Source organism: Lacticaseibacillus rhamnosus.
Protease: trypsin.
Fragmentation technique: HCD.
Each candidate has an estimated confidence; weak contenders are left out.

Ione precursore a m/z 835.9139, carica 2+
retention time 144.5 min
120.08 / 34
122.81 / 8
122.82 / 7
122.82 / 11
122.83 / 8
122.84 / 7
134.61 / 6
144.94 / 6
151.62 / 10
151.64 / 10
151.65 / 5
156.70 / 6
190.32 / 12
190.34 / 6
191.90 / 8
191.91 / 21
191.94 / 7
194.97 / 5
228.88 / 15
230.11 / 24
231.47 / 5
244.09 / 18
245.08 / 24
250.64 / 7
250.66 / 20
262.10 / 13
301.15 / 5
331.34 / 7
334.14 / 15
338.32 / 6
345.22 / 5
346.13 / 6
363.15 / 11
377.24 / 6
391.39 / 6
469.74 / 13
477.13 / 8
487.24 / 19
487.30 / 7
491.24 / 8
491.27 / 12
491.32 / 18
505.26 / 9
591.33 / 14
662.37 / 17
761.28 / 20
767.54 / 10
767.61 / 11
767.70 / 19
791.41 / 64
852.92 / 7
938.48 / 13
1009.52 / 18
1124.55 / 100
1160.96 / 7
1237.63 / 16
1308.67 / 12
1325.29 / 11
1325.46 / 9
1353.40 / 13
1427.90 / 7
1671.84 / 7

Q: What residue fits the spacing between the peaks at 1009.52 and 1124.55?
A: With a residue mass of 115.03, aspartate (D) matches the gap of 115.03.

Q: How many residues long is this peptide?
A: 13 residues.

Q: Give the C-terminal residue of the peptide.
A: D, aspartate.

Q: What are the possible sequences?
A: (+229.16)-FVDAEFADIATQD
Conf.: almost certain, 99%
Alternative assignments: none found

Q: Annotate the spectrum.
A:
y2: 262.10
y3: 363.15
b1: 377.24
b3: 591.33
b4: 662.37
b5: 791.41
b6: 938.48
b7: 1009.52
b8: 1124.55
b9: 1237.63
b10: 1308.67
y2-18: 244.09
y2-17: 245.08
y3-17: 346.13
int TQ: 230.11
int ATQ: 301.15
int FAD: 334.14
F immonium: 120.08

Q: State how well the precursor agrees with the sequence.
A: The m/z should be 835.9092 in theory, so the error is +5.6 ppm.

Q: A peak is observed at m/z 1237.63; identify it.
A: The m/z 1237.63 peak is b9, meaning the first 9 residues (FVDAEFADI), charge 1+.

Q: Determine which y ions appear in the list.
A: y2 and y3.